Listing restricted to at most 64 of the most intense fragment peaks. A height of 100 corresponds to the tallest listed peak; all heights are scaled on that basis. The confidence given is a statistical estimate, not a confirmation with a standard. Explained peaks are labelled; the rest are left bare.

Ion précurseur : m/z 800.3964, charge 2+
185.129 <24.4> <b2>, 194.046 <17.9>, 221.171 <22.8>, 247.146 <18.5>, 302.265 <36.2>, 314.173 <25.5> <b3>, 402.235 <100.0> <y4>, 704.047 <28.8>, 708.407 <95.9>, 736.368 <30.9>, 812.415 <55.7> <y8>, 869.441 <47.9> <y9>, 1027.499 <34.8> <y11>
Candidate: LAESTASAGPPSEPASK [90%]
Modifications: none
Chemical formula: C67H110N18O27
Monoisotopic mass: 1598.7788 Da
Mass error: -0.3 ppm
Cleavages seen: 6 of 16
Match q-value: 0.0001
Protein match: Zinc finger homeobox protein 3 (ZFHX3, Q15911)
Protein positions: 61-77
Precursor neutral mass: 1598.778 Da
Order taken from the database: L1-A2, S4-A6, S7-A8, P10-E13, P14-K17

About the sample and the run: The sample was sourced from Homo sapiens. Sample details: material: cells; extract: streptavidin pull-down of biotinylated proteins. The protease here was trypsin. Data acquired on Q Exactive HF. Peaks come from MaxQuant's processed lists, in which most multiply charged fragments are given as 1+.